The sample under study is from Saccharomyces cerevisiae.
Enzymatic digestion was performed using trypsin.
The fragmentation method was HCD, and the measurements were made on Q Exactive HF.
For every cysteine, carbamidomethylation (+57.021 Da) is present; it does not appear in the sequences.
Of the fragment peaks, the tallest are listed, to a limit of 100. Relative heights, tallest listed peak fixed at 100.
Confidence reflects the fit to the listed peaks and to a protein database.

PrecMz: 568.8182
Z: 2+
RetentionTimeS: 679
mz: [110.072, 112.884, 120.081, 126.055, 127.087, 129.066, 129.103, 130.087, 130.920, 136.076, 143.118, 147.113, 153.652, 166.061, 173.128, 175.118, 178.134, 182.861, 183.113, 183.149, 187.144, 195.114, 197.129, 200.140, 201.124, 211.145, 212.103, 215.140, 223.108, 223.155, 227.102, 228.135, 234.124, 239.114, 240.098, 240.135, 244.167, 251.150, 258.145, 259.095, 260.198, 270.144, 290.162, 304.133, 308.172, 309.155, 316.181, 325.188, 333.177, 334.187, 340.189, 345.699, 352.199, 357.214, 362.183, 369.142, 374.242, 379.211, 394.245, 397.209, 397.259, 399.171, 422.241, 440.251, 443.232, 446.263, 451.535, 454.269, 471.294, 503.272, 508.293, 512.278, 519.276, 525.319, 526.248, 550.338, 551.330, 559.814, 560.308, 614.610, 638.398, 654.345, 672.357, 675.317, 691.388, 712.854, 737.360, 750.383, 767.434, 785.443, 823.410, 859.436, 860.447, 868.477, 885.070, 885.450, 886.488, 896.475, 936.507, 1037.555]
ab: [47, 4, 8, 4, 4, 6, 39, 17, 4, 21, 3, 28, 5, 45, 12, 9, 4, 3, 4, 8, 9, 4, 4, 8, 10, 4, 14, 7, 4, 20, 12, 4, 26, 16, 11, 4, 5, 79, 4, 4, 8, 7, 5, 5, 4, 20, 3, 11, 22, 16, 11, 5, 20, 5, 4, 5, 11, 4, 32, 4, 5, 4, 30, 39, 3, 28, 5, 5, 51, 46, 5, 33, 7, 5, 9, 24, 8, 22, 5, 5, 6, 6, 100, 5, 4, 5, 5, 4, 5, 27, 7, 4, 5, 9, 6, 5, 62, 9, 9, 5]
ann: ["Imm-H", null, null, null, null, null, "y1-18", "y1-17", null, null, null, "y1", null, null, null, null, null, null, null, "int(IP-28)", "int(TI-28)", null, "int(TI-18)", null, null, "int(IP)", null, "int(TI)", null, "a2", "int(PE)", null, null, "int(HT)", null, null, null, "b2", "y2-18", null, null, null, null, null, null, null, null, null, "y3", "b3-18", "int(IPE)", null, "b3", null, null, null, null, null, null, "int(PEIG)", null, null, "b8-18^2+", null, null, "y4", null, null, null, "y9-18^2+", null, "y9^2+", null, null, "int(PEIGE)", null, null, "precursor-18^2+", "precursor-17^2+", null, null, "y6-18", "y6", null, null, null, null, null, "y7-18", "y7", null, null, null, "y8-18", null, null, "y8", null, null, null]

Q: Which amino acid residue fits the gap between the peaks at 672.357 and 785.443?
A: A difference of 113.086 is observed; it matches leucine or isoleucine (L/I), residue mass 113.084.

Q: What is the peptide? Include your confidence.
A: IHTIPEIGEK
P(correct): 99%

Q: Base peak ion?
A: The peak at m/z 672.357 belongs to y6, i.e. the last 6 residues (PEIGEK), charge 1+.

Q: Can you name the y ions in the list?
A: y1, y3, y4, y6, y7, y8 and y9.